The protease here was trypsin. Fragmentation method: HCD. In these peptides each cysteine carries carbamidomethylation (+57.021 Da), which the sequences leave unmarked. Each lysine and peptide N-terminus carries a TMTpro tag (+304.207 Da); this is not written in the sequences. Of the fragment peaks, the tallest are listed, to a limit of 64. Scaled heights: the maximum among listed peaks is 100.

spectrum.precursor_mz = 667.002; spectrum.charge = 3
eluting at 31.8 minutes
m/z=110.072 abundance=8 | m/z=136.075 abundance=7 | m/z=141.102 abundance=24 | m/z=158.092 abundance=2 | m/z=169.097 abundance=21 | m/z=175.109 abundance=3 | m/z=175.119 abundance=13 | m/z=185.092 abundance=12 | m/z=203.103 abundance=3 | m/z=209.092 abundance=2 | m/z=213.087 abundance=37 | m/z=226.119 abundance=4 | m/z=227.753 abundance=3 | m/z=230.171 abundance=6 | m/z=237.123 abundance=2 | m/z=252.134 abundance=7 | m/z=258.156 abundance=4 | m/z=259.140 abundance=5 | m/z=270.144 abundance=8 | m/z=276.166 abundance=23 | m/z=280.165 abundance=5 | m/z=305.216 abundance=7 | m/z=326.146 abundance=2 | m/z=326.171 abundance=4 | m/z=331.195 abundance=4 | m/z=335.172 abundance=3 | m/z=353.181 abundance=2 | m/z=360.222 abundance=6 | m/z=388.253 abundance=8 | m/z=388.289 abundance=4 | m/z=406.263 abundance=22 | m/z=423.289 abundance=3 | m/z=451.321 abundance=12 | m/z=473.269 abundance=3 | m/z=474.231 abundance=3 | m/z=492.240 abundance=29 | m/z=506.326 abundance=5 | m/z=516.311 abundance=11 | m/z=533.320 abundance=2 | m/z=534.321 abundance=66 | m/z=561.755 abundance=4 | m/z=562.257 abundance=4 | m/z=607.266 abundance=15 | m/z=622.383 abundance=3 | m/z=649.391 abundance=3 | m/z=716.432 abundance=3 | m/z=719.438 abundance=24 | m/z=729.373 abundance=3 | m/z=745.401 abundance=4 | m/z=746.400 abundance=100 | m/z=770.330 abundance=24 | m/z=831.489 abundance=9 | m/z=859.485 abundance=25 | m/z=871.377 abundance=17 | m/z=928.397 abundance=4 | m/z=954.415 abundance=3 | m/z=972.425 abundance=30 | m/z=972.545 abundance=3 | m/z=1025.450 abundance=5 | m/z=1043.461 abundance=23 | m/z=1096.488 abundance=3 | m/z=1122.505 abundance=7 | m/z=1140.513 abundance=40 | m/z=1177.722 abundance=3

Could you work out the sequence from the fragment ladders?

With m/z 667.002 and charge 3+, the precursor has a neutral mass of 1997.984 Da.

y ions in order from the C-terminus, measured from water plus a proton (19.018):
y1 175.119: +156.101 = R
y2 276.166: +101.047 = T
y4 492.240: +216.074 = a gap that fits D + T, or E + S (order open)
y5 607.266: +115.026 = D
y6 770.330: +163.064 = Y
y7 871.377: +101.047 = T
y8 972.425: +101.048 = T
y9 1043.461: +71.036 = A
y10 1140.513: +97.052 = P
Delta (MH+ - last y): 858.48 = a gap (residues unknown)

The b-ion series, read from the N-terminus, with a start of 1.007 (one proton):
b1 406.263: +405.256 = T with the terminal +304.21
b2 534.321: +128.058 = Q
b4 746.400: +212.079 = a gap that fits D + P (order open)
b5 859.485: +113.085 = L/I

These steps get as far as TQ[212.079 Da]LPATTYD[216.074 Da]TR, leaving the gaps open. Leu and Ile weigh the same, so both are written L.

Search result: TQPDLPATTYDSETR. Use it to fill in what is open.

PD weighs 212.080, for the gap of 212.079.
SE weighs 216.075, for the gap of 216.074.
Its calculated mass is 1997.987 Da, and the precursor gives 1997.984.

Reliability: firm
Annotated peaks: imm. Y at 136.075, int(PA-28) at 141.102, y1-17 at 158.092, int(PA) at 169.097, int(TT-28) at 175.109, y1 at 175.119, int(PD-28) at 185.092, int(TT) at 203.103, int(PD) at 213.087, int(QP) at 226.119, int(PAT-18) at 252.134, y2-18 at 258.156, y2-17 at 259.140, int(PAT) at 270.144, y2 at 276.166, tag ion at 305.216, int(PDL) at 326.171, b1 at 406.263, y4-18 at 474.231, y4 at 492.240, a2 at 506.326, b2-18 at 516.311, b2 at 534.321, y10-18(2+) at 561.755, y10-18(2+) M+1 at 562.257, y5 at 607.266, b4-17 at 729.373, b4 at 746.400, y6 at 770.330, a5 at 831.489, b5 at 859.485, y7 at 871.377, y8-18 at 954.415, y8 at 972.425, y9-18 at 1025.450, y9 at 1043.461, y10-18 at 1122.505, y10 at 1140.513